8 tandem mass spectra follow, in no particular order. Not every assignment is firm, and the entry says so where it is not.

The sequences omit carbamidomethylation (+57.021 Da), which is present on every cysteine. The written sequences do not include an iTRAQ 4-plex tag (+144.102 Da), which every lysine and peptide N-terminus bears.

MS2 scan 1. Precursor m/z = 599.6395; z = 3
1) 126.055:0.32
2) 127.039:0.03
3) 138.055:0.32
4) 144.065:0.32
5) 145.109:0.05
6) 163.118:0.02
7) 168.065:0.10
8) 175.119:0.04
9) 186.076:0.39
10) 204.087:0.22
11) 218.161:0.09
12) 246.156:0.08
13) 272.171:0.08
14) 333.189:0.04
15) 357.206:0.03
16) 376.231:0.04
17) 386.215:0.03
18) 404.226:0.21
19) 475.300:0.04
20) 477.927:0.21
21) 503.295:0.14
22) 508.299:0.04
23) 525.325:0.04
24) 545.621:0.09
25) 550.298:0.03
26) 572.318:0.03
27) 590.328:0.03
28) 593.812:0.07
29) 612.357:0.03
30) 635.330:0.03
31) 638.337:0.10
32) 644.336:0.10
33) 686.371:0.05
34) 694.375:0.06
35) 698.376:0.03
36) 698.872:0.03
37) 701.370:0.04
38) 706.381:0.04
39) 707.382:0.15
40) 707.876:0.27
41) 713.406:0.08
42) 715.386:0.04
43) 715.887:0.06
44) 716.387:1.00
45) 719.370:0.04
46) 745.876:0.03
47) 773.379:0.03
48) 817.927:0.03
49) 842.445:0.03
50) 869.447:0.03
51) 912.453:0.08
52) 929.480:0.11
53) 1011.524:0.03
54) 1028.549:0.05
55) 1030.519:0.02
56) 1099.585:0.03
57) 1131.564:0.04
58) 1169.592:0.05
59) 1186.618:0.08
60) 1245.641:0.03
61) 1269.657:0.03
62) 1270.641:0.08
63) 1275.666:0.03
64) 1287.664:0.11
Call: TSAVSETSPRPR with O-linked sugar of composition HexNAc1Hex1 (+365.132 Da) (unlocalised)
Certainty: 0.90
Next best: none found
Interpreted peaks: {"716.39": "Y0 2+", "186.08": "oxonium HexNAc-H2O", "138.06": "oxonium HexNAc fragment", "144.07": "oxonium HexNAc fragment", "204.09": "oxonium HexNAc", "477.93": "Y0 3+", "404.23": "b3", "503.30": "b4", "929.48": "y8", "168.07": "oxonium HexNAc-2H2O", "545.62": "Y1 3+", "218.16": "a1", "713.41": "y6", "912.45": "y8-NH3", "272.17": "y2", "1186.62": "y11", "246.16": "b1", "593.81": "y11 2+", "1169.59": "y11-NH3", "1028.55": "y9", "145.11": "cleaved tag", "475.30": "a4", "175.12": "y1", "719.37": "b6", "525.33": "y4", "376.23": "a3", "508.30": "y4-NH3", "333.19": "b2", "386.22": "b3-H2O", "590.33": "b5", "1011.52": "y9-NH3", "612.36": "y5", "1099.59": "y10", "817.93": "Y1 2+", "357.21": "y6 2+", "842.45": "y7", "572.32": "b5-H2O", "550.30": "y10 2+"}

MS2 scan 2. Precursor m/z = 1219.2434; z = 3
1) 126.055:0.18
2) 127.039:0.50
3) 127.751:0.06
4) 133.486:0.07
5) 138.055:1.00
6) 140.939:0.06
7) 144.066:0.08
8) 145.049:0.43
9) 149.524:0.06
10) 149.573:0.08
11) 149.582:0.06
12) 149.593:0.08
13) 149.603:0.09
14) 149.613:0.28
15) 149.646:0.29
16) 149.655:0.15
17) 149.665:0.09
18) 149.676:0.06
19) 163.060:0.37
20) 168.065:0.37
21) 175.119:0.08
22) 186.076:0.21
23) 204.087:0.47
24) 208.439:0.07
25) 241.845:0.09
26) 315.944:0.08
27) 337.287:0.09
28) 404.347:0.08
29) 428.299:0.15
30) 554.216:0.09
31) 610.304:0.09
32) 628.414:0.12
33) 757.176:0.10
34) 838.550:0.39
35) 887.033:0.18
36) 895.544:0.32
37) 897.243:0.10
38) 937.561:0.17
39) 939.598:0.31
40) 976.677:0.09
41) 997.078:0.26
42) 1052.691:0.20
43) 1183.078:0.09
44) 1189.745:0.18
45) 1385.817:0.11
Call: LN(+1864.63)QTHLTPLLLINR isolated at M+1
Certainty: 0.90
Next best: none found
Interpreted peaks: {"138.06": "oxonium HexNAc fragment", "204.09": "oxonium HexNAc", "838.55": "y7", "168.07": "oxonium HexNAc-2H2O", "895.54": "Y0 2+", "939.60": "y8", "997.08": "Y1 2+", "186.08": "oxonium HexNAc-H2O", "1052.69": "y9", "1189.75": "y10", "628.41": "y5", "175.12": "y1", "144.07": "oxonium HexNAc fragment"}

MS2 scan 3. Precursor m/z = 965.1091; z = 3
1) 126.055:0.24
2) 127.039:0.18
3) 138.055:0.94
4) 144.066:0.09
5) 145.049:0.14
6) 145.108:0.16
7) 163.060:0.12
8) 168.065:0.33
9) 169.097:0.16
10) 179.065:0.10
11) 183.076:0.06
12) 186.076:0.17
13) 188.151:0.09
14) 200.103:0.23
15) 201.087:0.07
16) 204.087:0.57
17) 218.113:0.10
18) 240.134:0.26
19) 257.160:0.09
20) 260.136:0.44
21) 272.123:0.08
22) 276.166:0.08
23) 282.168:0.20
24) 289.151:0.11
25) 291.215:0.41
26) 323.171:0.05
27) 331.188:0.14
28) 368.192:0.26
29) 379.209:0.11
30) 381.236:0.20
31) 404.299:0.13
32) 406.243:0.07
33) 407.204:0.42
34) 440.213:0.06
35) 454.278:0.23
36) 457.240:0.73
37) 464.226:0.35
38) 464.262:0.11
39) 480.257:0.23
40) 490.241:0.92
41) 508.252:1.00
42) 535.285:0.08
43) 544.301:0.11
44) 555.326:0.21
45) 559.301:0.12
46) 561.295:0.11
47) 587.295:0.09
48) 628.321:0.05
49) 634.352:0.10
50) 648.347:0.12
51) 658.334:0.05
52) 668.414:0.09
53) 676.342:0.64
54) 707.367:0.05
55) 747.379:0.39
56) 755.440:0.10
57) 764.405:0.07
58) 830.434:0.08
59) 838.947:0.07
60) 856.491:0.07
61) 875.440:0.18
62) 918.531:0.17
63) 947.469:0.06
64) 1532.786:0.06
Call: unknown

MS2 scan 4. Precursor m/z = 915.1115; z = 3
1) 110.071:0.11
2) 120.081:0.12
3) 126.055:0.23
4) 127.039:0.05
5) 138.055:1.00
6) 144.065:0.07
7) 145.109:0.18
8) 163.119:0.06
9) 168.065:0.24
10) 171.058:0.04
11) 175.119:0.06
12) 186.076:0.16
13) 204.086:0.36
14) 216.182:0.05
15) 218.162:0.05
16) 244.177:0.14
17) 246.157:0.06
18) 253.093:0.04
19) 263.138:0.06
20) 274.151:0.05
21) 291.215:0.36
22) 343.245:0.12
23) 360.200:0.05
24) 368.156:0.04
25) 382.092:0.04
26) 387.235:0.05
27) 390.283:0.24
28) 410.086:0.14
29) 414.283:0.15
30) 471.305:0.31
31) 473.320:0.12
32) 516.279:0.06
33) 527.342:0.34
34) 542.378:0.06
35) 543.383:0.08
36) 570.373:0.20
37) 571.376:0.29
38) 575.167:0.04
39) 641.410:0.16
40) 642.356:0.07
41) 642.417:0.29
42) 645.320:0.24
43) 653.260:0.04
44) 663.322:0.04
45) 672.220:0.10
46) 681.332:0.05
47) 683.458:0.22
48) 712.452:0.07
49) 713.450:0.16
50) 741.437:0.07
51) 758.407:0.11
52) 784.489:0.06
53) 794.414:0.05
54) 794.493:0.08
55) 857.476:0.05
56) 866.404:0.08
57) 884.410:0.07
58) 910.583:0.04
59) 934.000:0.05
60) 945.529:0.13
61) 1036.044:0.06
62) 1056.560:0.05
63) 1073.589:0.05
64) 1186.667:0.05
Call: not identified

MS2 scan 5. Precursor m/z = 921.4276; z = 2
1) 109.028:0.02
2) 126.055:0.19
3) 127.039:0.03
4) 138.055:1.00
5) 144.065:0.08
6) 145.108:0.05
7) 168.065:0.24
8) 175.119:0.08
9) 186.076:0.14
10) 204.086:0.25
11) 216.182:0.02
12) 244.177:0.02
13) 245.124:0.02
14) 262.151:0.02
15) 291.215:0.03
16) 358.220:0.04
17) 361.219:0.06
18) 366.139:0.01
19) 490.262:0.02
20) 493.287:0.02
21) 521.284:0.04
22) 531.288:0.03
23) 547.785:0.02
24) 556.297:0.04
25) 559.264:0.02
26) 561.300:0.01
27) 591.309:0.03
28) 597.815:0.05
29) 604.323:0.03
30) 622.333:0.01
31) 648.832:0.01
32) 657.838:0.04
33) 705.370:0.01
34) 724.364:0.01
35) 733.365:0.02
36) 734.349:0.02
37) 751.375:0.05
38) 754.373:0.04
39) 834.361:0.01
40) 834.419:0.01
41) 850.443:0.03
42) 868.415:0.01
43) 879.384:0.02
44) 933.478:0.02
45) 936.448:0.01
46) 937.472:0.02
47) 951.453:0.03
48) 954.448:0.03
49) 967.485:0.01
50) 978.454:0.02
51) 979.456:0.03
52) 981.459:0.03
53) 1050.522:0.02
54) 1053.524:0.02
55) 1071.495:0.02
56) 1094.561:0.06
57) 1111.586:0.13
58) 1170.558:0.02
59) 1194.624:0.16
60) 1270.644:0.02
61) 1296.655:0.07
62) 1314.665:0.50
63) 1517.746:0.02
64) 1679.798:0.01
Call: VN(+730.26)YTEVSR
Certainty: 0.90
Next best: none found
Interpreted peaks: {"138.06": "oxonium HexNAc fragment", "1314.67": "Y1", "204.09": "oxonium HexNAc", "168.07": "oxonium HexNAc-2H2O", "186.08": "oxonium HexNAc-H2O", "1111.59": "Y0", "144.07": "oxonium HexNAc fragment", "175.12": "y1", "361.22": "y3", "751.38": "b5", "145.11": "cleaved tag", "754.37": "y6", "657.84": "Y1 2+", "358.22": "b2", "521.28": "b3", "556.30": "Y0 2+", "604.32": "b4-H2O", "850.44": "b6", "591.31": "y5", "262.15": "y2", "1517.75": "Y2", "490.26": "y4", "244.18": "b1", "493.29": "a3", "937.47": "b7", "245.12": "y2-NH3", "733.37": "b5-H2O", "216.18": "a1", "734.35": "b5-NH3", "622.33": "b4", "1679.80": "Y3", "366.14": "oxonium HexHexNAc", "868.42": "y7"}

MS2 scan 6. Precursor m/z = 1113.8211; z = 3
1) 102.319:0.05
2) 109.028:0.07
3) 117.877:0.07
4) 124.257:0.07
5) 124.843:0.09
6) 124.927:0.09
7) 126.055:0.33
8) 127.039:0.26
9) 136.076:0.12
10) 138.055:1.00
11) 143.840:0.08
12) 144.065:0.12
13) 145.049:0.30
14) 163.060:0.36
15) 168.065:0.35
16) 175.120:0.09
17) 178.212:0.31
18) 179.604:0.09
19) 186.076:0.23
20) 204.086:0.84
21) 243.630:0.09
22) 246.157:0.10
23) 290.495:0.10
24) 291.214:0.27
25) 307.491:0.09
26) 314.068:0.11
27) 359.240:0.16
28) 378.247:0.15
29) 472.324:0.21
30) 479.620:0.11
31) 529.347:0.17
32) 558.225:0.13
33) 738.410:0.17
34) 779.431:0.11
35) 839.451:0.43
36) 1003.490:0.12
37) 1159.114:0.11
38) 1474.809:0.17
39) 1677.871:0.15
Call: TLLGYYN(+1864.63)QSK
Certainty: 0.90
Next best: none found
Interpreted peaks: {"138.06": "oxonium HexNAc fragment", "204.09": "oxonium HexNAc", "839.45": "Y1 2+", "168.07": "oxonium HexNAc-2H2O", "291.21": "y1", "186.08": "oxonium HexNAc-H2O", "472.32": "b3", "529.35": "b4", "1474.81": "Y0", "359.24": "b2", "378.25": "y2", "1677.87": "Y1", "1003.49": "y7", "136.08": "Imm-Y", "144.07": "oxonium HexNAc fragment", "246.16": "b1"}

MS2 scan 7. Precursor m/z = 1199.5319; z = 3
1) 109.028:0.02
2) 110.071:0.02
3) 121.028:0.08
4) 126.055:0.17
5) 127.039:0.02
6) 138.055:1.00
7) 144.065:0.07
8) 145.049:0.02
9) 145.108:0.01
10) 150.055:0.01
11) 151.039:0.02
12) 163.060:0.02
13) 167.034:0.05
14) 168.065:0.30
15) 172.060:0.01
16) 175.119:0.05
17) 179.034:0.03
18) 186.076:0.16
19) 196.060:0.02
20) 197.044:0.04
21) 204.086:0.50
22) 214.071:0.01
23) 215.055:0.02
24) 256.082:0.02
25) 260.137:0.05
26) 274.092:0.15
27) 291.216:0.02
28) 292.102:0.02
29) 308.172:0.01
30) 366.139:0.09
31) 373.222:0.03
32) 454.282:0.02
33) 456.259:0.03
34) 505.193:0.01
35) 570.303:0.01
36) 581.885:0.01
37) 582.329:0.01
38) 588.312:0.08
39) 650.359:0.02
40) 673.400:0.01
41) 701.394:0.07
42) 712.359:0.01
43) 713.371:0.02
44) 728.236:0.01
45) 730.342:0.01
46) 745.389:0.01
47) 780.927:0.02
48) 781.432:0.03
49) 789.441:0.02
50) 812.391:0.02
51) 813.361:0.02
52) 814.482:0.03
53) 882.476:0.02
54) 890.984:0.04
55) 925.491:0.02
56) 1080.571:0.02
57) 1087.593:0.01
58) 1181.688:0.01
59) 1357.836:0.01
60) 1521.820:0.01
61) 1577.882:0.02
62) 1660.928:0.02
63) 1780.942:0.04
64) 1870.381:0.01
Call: DITNLINNTFIR with an N-glycan of about 2019 Da, composition not settled
Certainty: 0.90
Next best: none found
Interpreted peaks: {"138.06": "oxonium HexNAc fragment", "204.09": "oxonium HexNAc", "168.07": "oxonium HexNAc-2H2O", "186.08": "oxonium HexNAc-H2O", "274.09": "oxonium NeuAc-H2O", "366.14": "oxonium HexHexNAc", "588.31": "b4", "701.39": "b5", "144.07": "oxonium HexNAc fragment", "260.14": "b1", "175.12": "y1", "1780.94": "Y1", "890.98": "Y1 2+", "456.26": "b3-H2O", "373.22": "b2", "814.48": "b6", "292.10": "oxonium NeuAc", "789.44": "Y0 2+", "1577.88": "Y0", "650.36": "y5", "673.40": "a5", "145.11": "cleaved tag", "570.30": "b4-H2O", "1087.59": "y9-NH3"}

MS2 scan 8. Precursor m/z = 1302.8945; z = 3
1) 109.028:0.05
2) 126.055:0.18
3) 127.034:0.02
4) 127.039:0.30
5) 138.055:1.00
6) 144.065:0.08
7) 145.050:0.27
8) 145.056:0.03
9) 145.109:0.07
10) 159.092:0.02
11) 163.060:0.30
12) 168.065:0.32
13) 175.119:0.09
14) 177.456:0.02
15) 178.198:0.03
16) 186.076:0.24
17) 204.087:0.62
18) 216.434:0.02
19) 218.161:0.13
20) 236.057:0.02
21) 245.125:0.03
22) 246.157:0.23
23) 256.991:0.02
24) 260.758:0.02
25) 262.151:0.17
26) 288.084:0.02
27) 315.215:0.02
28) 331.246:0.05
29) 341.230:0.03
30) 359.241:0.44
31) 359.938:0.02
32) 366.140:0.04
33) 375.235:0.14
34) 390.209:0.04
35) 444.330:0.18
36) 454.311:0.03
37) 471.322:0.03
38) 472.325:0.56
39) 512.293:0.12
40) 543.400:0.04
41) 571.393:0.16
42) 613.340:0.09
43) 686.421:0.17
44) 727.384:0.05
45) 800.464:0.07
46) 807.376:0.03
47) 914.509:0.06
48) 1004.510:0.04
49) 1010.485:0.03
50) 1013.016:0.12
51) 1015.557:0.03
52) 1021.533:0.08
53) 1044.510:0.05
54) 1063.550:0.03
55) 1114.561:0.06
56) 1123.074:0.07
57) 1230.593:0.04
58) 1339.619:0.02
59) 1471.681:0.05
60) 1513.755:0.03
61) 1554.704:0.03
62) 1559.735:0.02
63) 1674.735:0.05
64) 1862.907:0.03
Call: TILVDNNTWNNTHISR + an N-glycan of composition HexNAc2Hex9 (+1864.634 Da) (site open)
Certainty: 0.90
Next best: none found
Interpreted peaks: {"138.06": "oxonium HexNAc fragment", "204.09": "oxonium HexNAc", "472.33": "b3", "359.24": "b2", "168.07": "oxonium HexNAc-2H2O", "186.08": "oxonium HexNAc-H2O", "246.16": "b1", "444.33": "a3", "686.42": "b5", "262.15": "y2", "571.39": "b4", "375.24": "y3", "218.16": "a1", "512.29": "y4", "175.12": "y1", "613.34": "y5", "1021.53": "Y0 2+", "144.07": "oxonium HexNAc fragment", "1123.07": "Y1 2+", "800.46": "b6", "145.11": "cleaved tag", "914.51": "b7", "331.25": "a2", "727.38": "y6", "366.14": "oxonium HexHexNAc", "543.40": "a4", "1015.56": "b8", "341.23": "b2-H2O", "245.13": "y2-NH3", "454.31": "b3-H2O", "1010.49": "y8-NH3", "1339.62": "y11-NH3", "159.09": "Imm-W"}

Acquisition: The sample comes from Mus musculus. Protein cleavage by trypsin. Instrument = Q Exactive.